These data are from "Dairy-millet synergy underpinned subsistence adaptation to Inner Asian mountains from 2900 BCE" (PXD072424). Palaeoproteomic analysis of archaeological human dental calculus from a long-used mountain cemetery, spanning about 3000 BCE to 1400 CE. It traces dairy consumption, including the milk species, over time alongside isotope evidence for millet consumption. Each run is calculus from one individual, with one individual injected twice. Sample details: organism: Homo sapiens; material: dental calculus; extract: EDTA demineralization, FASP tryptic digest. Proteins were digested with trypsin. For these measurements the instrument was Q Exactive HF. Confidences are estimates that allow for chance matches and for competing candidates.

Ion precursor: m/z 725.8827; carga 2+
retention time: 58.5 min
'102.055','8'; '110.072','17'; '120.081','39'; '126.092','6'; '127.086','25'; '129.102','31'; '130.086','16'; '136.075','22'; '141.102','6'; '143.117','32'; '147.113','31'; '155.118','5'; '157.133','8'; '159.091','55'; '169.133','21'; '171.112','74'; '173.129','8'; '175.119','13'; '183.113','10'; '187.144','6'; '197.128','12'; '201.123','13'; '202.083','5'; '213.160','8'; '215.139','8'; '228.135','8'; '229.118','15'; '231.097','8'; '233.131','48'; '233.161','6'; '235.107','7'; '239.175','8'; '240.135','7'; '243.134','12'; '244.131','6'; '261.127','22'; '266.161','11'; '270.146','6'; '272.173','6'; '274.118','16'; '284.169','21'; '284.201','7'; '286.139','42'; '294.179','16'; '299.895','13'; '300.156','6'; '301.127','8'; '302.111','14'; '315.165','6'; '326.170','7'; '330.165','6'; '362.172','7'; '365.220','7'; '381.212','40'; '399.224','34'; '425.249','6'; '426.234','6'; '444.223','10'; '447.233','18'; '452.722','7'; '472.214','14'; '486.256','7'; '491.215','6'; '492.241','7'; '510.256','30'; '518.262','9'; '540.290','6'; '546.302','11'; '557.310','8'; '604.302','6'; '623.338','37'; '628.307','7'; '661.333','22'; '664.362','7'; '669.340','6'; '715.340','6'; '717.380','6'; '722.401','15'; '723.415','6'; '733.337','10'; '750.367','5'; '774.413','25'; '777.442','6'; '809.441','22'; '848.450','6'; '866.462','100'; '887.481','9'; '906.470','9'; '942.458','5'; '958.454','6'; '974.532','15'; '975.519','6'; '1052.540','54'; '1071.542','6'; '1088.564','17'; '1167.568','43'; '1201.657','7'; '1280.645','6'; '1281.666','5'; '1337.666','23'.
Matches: {"IGLDWGSVLESFK": "99%"}
PTMs: none
Theoretical neutral mass: 1449.7504 Da
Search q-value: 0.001
Measured neutral mass: 1449.751 Da
Order not shown by the fragments: none
Peak annotations:
- 866.462: y(8)
- 171.112: b(2)
- 159.091: Imm-W
- 1052.540: y(9)
- 1167.568: y(10)
- 286.139: int GLD
- 381.212: y(3)
- 120.081: Imm-F
- 623.338: y(5)
- 399.224: b(4)
- 143.117: a(2)
- 147.113: y(1)
- 129.102: y(1)-H2O
- 510.256: y(4)
- 1337.666: y(12)
- 809.441: y(7)
- 294.179: y(2)
- 274.118: int DW-CO
- 130.086: y(1)-NH3
- 229.118: int LD
- 722.401: y(6)
- 302.111: int DW
- 201.123: int LD-CO
- 243.134: int LE
- 518.262: y(9)-NH3^2
- 213.160: int VL
- 102.055: Imm-E
- 215.139: int LE-CO
- 235.107: int SF
- 492.241: y(4)-H2O
- 669.340: y(12)^2
- 1280.645: y(11)
- 330.165: int LES
- 244.131: int GSV
- 848.450: y(8)-H2O